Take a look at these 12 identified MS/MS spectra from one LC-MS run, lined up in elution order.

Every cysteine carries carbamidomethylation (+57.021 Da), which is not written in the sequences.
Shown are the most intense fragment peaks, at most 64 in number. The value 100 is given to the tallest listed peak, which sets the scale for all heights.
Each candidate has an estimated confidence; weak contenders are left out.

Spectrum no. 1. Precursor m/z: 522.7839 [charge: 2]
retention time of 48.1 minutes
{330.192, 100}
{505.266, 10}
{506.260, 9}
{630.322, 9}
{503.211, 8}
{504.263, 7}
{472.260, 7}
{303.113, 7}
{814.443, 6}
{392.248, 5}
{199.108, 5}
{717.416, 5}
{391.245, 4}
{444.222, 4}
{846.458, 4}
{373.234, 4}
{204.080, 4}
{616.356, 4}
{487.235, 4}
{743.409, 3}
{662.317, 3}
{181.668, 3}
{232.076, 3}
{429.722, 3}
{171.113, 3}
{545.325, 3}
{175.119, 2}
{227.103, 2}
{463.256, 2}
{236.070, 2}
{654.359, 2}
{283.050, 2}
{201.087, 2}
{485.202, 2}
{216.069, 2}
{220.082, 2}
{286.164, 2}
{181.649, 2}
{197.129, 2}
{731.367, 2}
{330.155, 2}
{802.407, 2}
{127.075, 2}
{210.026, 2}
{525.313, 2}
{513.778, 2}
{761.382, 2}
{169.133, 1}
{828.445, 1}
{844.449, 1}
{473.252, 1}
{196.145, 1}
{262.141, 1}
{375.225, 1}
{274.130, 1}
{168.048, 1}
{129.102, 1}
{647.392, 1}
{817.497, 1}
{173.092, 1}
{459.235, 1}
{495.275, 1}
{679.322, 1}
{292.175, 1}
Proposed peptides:
  TPETAGLIDK	90%
Molecular formula: C45H77N11O17 | Precursor error: +3.2 ppm | Organism: Mycobacterium tuberculosis | Observed mass: 1043.553 Da | Order not fixed by the main ion series: T4-A5, G6-L7, D9-K10
Ions assigned: y2 (262.14); y3 (375.23); y5 (545.33); y7 (717.42); y8 (846.46); y9^2+ (472.26); b2 (199.11); y1-H2O (129.10); y8-H2O (828.45); y9-H2O^2+ (463.26); a2 (171.11); p-H2O^2+ (513.78)
Looks chimeric with: CAAISVPGDR [z=2] - y1 (175.12); b2 (232.08); b3 (303.11); y4 (444.22); y6 (630.32); y7 (743.41); y8 (814.44)

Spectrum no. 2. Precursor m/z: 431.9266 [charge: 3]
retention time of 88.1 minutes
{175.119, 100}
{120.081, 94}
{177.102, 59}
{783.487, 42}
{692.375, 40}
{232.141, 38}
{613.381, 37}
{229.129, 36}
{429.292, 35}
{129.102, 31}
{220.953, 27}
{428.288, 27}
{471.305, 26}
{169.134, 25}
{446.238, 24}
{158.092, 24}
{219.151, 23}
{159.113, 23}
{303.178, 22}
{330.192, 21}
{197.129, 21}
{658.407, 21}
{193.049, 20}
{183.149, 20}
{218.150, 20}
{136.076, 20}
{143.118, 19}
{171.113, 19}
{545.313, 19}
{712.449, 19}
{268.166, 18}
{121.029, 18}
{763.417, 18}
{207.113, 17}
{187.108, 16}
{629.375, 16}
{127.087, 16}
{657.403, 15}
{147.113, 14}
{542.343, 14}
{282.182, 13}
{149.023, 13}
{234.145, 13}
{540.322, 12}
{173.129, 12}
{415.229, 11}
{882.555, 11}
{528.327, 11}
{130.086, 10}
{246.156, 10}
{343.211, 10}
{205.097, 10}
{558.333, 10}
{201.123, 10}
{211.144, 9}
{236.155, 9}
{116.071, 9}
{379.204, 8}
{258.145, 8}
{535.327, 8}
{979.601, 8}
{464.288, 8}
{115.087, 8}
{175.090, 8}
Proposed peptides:
  VSQPVAVAAPAKR	99%
Molecular formula: C57H100N18O16 | Precursor error: +1.2 ppm | Organism: Mycobacterium tuberculosis | Observed mass: 1292.758 Da | Order not fixed by the main ion series: V1-S2, P10-K12
Ions assigned: y1 (175.12); y4 (471.31); y4^2+ (236.16); y5 (542.34); y6 (613.38); y7 (712.45); y8 (783.49); y9 (882.56); y10 (979.60); b2 (187.11); y1-NH3 (158.09); a2 (159.11); int. PVA (268.17)

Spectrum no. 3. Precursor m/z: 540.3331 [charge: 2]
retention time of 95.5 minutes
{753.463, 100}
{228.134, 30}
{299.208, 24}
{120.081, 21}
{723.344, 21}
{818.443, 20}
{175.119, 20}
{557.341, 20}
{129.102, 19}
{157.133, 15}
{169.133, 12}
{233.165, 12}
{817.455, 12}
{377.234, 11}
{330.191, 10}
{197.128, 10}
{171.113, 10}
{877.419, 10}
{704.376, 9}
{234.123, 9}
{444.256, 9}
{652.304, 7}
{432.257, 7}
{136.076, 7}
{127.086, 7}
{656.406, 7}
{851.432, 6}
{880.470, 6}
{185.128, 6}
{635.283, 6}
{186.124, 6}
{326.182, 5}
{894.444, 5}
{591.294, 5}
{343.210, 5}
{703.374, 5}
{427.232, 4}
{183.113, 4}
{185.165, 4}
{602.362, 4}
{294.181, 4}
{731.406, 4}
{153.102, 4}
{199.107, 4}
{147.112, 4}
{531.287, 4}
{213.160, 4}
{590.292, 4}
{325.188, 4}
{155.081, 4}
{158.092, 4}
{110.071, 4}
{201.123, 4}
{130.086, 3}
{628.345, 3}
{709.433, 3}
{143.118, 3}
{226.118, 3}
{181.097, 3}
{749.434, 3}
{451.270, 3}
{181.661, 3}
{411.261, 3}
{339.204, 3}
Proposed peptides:
  LGGVPVITPAR	99%
Molecular formula: C49H86N14O13 | Precursor error: +1.6 ppm | Organism: Mycobacterium tuberculosis | Observed mass: 1078.652 Da | Order not fixed by the main ion series: L1-G2, P9-A10
Ions assigned: y1 (175.12); y3 (343.21); y4 (444.26); y5 (557.34); y6 (656.41); y7 (753.46); y7^2+ (377.23); b2 (171.11); b3 (228.13); y1-NH3 (158.09); y3-NH3 (326.18); y4-NH3 (427.23); b2-H2O (153.10); a2 (143.12); int. PVIT (411.26)

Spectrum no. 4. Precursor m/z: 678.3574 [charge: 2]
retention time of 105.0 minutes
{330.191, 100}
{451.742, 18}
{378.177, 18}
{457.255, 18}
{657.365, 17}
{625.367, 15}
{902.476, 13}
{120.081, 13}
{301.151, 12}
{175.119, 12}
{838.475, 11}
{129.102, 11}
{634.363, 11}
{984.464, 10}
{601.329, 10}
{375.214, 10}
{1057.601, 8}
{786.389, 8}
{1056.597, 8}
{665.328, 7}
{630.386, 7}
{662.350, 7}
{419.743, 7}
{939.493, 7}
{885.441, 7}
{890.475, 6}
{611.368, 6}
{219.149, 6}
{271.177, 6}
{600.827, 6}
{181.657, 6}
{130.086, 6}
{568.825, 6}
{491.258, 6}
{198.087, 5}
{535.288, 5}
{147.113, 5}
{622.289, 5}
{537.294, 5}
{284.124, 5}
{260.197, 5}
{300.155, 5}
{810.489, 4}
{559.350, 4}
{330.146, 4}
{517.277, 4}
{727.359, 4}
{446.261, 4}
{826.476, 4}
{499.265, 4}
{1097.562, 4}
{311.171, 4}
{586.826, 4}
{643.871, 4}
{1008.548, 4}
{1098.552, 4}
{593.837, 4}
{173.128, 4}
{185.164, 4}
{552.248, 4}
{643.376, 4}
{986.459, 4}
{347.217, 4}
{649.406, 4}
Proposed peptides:
  SAVRGVYTYSPR	90%
Molecular formula: C60H94N18O18 | Precursor error: +0.7 ppm | Organism: Mycobacterium tuberculosis | Observed mass: 1354.700 Da | Order not fixed by the main ion series: S1-V3, R4-G5, Y7-Y9, S10-P11
Ions assigned: y1 (175.12); y6 (786.39); y7 (885.44); y9 (1098.55); b9^2+ (499.27)
Looks chimeric with: KGDPTLDAGELLK [z=2] - y1 (147.11); y2 (260.20); b3 (301.15); y6 (630.39); b7 (727.36); b10 (984.46); y10 (1056.60)

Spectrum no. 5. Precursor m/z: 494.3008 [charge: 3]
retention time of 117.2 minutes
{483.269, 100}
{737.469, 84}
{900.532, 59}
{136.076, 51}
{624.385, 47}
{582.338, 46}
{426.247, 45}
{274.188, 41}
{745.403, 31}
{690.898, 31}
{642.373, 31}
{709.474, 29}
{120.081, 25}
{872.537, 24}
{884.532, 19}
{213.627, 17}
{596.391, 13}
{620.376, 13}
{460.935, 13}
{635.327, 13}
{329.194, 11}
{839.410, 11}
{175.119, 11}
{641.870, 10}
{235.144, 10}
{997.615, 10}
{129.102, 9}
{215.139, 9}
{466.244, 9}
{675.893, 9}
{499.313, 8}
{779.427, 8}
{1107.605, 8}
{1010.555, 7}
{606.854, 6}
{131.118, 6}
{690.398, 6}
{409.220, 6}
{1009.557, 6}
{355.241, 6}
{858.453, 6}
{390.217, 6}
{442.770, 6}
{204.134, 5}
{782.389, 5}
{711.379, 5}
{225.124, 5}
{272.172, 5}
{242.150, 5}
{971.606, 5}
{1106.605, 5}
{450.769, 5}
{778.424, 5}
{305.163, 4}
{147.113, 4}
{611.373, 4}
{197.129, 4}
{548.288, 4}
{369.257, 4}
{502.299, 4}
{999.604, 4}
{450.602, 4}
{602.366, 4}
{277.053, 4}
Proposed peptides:
  LQEIISGRPIGLGK	90%
Molecular formula: C66H117N19O19 | Precursor error: +2.2 ppm | Organism: Mycobacterium tuberculosis | Observed mass: 1479.881 Da | Order not fixed by the main ion series: L1-Q2, E3-I4, S6-L12
Ions assigned: y1 (147.11); y2 (204.13); y9 (884.53); y9^2+ (442.77); y10 (997.62); y10^2+ (499.31); y12^2+ (620.38); b2 (242.15); y1-H2O (129.10); y12-H2O^2+ (611.37); y13-NH3^2+ (675.89); b2-NH3 (225.12)
Looks chimeric with: LVRPSAIYVGPGPR [z=3] - y1 (175.12); y2 (272.17); y3 (329.19); y4 (426.25); y5 (483.27); y6 (582.34); b6 (624.39); b7 (737.47); y7 (745.40); b8 (900.53); b9 (999.60)

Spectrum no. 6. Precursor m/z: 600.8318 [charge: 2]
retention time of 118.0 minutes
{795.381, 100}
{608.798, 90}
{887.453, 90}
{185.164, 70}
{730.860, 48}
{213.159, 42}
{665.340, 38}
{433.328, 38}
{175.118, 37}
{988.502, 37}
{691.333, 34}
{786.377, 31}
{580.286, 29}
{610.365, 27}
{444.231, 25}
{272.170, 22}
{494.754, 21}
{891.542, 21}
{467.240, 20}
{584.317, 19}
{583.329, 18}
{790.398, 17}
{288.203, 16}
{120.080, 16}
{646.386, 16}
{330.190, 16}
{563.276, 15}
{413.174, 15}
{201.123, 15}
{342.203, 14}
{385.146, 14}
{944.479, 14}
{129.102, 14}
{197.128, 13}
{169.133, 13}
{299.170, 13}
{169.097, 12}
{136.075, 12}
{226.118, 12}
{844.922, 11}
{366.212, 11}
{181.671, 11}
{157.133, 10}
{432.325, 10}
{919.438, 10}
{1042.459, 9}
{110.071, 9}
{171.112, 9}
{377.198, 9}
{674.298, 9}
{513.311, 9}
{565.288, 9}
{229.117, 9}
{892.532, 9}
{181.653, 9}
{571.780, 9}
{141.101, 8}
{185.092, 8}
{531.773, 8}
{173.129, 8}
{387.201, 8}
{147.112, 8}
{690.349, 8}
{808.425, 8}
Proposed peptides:
  LVTPVQWAMR	99%
Molecular formula: C55H89N15O13S | Precursor error: +0.5 ppm | Organism: Mycobacterium tuberculosis | Observed mass: 1199.649 Da | Order not fixed by the main ion series: L1-V2, A8-M9
Ions assigned: y1 (175.12); y3 (377.20); y4 (563.28); y5 (691.33); y6 (790.40); y7 (887.45); y7^2+ (444.23); y8 (988.50); y8^2+ (494.75); b2 (213.16); a2 (185.16)

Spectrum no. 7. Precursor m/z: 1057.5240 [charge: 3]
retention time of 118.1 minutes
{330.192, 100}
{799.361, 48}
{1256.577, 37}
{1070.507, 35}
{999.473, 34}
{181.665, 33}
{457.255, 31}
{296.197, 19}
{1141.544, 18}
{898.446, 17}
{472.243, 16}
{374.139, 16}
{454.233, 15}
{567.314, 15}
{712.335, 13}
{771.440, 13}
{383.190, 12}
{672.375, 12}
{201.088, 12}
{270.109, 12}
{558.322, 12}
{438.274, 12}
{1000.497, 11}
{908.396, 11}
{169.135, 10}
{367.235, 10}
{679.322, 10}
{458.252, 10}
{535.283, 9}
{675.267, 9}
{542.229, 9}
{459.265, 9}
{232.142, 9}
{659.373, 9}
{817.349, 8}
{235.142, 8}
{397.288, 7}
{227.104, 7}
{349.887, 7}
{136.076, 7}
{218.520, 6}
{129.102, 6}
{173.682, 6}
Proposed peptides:
  AESIALPVVYVNVPEM[+15.9949]SVDAATVSYTSEGR	90%
Molecular formula: C138H220N34O49S | Precursor error: +0.4 ppm | Organism: Mycobacterium tuberculosis | Observed mass: 3169.550 Da | Order not fixed by the main ion series: A1-E2, S3-A5, L6-V13, P14-V18, T22-V23, Y25-E28, G29-R30
Ions assigned: y2 (232.14); y6 (712.34); y7 (799.36); y9 (999.47); y10 (1070.51); y11 (1141.54); y12 (1256.58); y17^2+ (908.40); b2 (201.09); b5 (472.24); b3-H2O (270.11); b4-H2O (383.19); b5-H2O (454.23); b6-H2O (567.31); int. PE (227.10); int. PVV (296.20); int. PEM[+15.9949] (374.14); int. PVVYVN (672.38); int. PEM[+15.9949]SVD (675.27); Y immonium (136.08)

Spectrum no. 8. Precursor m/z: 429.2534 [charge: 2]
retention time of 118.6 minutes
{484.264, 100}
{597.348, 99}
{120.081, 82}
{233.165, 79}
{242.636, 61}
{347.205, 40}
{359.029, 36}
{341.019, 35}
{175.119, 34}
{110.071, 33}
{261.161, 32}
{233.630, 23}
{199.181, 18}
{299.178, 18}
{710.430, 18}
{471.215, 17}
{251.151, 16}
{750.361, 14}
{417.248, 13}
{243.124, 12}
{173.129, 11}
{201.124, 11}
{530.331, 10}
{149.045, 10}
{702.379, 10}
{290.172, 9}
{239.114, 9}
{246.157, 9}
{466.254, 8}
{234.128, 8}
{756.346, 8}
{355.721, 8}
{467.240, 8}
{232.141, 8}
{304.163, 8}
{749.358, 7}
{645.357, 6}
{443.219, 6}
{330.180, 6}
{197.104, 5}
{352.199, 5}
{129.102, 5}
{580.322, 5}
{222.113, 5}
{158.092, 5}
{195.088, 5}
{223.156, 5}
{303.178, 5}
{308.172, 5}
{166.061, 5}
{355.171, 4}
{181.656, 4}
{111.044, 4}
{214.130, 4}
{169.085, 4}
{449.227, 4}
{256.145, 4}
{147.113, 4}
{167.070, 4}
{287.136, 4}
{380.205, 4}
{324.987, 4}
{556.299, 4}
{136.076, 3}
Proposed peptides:
  FLIHTAR	99%
Molecular formula: C40H64N12O9 | Precursor error: +0.4 ppm | Organism: Mycobacterium tuberculosis | Observed mass: 856.492 Da | Order not fixed by the main ion series: none
Ions assigned: y1 (175.12); y2 (246.16); y3 (347.21); y4 (484.26); y4^2+ (242.64); y5 (597.35); y5^2+ (299.18); y6 (710.43); y6^2+ (355.72); b2 (261.16); y1-NH3 (158.09); y3-NH3 (330.18); y4-H2O (466.25); y4-NH3 (467.24); y4-H2O^2+ (233.63); y5-NH3 (580.32); y5-H2O^2+ (290.17); a2 (233.17); int. IH-CO (223.16); int. HT (239.11); int. IH (251.15); int. IHT (352.20); H immonium (110.07); F immonium (120.08)

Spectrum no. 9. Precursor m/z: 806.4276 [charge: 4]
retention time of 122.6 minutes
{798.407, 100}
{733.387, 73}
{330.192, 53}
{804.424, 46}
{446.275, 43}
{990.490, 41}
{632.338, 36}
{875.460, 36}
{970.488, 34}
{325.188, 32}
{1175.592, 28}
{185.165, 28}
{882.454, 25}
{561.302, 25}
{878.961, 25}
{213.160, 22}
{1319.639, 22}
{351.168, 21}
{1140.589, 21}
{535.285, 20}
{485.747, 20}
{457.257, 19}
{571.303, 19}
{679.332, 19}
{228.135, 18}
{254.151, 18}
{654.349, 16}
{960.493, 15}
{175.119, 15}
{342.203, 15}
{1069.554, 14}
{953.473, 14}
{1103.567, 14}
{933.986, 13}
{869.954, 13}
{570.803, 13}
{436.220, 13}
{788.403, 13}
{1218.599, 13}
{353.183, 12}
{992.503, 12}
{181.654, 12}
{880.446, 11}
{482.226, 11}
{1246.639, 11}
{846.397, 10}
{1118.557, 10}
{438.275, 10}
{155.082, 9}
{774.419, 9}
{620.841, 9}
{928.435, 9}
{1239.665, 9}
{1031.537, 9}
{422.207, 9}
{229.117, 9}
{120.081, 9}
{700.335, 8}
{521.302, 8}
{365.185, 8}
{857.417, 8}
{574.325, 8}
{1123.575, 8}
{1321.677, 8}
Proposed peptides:
  VLEVDTANQVAVVQPGVALTDLDAATADTGLR	99%
Molecular formula: C138H232N38O50 | Precursor error: +1.0 ppm | Organism: Mycobacterium tuberculosis | Observed mass: 3221.681 Da | Order not fixed by the main ion series: V1-L2, V4-Q9, V13-Q14, P15-L19, T29-L31
Ions assigned: y1 (175.12); y4 (446.28); y5 (561.30); y6 (632.34); y7 (733.39); y8 (804.42); y9 (875.46); y10 (990.49); y11 (1103.57); y12 (1218.60); y13 (1319.64); y18^2+ (878.96); b2 (213.16); b3 (342.20); b9 (970.49); b10 (1069.55); b11 (1140.59); b12 (1239.67); y18-H2O^2+ (869.95); y19-H2O^2+ (933.99); b11-NH3 (1123.58); a2 (185.17); int. PG (155.08); int. QV (228.14); int. EV (229.12); int. PGV (254.15); int. VQP (325.19); int. PGVAL (438.28)

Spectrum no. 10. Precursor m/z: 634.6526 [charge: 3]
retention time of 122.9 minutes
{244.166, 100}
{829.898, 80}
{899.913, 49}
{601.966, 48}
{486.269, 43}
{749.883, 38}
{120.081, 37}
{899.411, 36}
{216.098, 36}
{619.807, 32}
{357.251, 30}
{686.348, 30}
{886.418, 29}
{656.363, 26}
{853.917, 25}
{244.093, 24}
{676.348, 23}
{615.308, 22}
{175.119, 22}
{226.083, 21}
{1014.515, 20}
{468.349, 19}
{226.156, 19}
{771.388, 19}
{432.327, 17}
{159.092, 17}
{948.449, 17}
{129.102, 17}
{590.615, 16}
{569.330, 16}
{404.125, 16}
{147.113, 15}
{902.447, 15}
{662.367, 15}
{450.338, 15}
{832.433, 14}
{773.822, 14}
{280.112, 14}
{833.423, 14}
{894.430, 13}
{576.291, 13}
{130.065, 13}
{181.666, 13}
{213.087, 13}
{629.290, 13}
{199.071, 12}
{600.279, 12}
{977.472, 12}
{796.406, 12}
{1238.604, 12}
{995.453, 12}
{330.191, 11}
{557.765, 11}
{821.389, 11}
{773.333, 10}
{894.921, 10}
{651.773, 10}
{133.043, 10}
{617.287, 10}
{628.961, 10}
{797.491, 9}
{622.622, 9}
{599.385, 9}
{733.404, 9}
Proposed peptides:
  QVLLQGWEDFAEPVDR	90%
Molecular formula: C86H128N22O27 | Precursor error: +2.1 ppm | Organism: Mycobacterium tuberculosis | Observed mass: 1900.936 Da | Order not fixed by the main ion series: Q1-E8, P13-D15
Ions assigned: y1 (175.12); y4 (486.27); y5 (615.31); y6 (686.35); y7 (833.42); y8 (948.45); F immonium (120.08); W immonium (159.09)
Looks chimeric with: NECFLSHKDDSPDLPK [z=3] - y1 (147.11); b2 (244.09); y2 (244.17); y3 (357.25); b3 (404.13); y5 (569.33); y6 (656.36); y7 (771.39); y8 (886.42); y9 (1014.52); y11 (1238.60)

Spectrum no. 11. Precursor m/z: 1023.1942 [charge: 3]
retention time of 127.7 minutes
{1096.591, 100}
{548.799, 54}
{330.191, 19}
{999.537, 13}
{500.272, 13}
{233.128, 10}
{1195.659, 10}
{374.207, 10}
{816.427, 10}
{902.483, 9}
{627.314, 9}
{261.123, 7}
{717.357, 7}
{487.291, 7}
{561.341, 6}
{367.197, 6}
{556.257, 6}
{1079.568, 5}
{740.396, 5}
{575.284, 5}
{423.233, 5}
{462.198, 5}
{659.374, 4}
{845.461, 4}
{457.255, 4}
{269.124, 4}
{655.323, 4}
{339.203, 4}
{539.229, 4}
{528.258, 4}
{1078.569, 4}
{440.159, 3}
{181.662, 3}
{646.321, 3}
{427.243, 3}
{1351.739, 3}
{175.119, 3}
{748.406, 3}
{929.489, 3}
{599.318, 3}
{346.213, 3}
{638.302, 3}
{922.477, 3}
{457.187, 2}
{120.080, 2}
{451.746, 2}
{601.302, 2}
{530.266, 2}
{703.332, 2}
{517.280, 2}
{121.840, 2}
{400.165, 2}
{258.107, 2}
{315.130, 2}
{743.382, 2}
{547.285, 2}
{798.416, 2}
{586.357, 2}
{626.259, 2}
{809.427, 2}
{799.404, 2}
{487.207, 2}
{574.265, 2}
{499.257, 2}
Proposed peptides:
  FGEQIAAVITEASPGNMGVVPPGPGFNAALR	90%
Molecular formula: C137H215N37O41S | Precursor error: +0.4 ppm | Organism: Mycobacterium tuberculosis | Observed mass: 3066.561 Da | Order not fixed by the main ion series: F1-Q4, I9-M17, G18-V19, G25-L30
Ions assigned: y1 (175.12); y7 (748.41); y8 (845.46); y8^2+ (423.23); y9 (902.48); y9^2+ (451.75); y10 (999.54); y10^2+ (500.27); y11 (1096.59); y11^2+ (548.80); y12 (1195.66); y14 (1351.74); b4 (462.20); b5 (575.28); b6 (646.32); b7 (717.36); b8 (816.43); y11-NH3 (1079.57); b8-H2O (798.42); b8-NH3 (799.40); a5 (547.29); int. EQ (258.11); int. PGN (269.12); int. GEQ (315.13); int. PGNM (400.17); int. PGNMG (457.19); int. PGNMGV (556.26); F immonium (120.08)

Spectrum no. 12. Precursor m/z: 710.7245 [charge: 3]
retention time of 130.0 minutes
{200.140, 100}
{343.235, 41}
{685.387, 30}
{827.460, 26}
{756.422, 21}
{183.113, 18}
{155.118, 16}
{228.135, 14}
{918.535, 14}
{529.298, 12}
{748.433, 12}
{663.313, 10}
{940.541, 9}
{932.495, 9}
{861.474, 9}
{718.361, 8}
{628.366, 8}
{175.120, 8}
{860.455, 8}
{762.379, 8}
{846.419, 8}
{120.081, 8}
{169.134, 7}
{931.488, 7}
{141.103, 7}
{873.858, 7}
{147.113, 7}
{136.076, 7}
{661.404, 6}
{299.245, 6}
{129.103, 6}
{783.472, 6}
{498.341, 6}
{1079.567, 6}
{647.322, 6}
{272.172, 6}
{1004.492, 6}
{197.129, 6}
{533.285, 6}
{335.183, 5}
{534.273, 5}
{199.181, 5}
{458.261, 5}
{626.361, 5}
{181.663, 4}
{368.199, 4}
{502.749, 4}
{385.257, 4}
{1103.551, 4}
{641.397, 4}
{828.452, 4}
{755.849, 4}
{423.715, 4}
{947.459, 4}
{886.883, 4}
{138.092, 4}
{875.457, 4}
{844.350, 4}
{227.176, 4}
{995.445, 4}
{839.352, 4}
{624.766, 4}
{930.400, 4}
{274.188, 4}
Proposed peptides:
  AAGINNGLTASELGLSYLLPR	90%
Molecular formula: C94H156N26O30 | Precursor error: +1.7 ppm | Organism: Mycobacterium tuberculosis | Observed mass: 2129.152 Da | Order not fixed by the main ion series: A1-L13, G14-L15
Ions assigned: y1 (175.12); y2 (272.17); y3 (385.26); y4 (498.34); y5 (661.40); y6 (748.43); y8 (918.54); Y immonium (136.08)

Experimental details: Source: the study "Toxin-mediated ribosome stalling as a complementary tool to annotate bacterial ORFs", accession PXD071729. Sample from Mycobacterium tuberculosis H37Rv. Digestion was done with trypsin. Which instrument? Orbitrap Eclipse.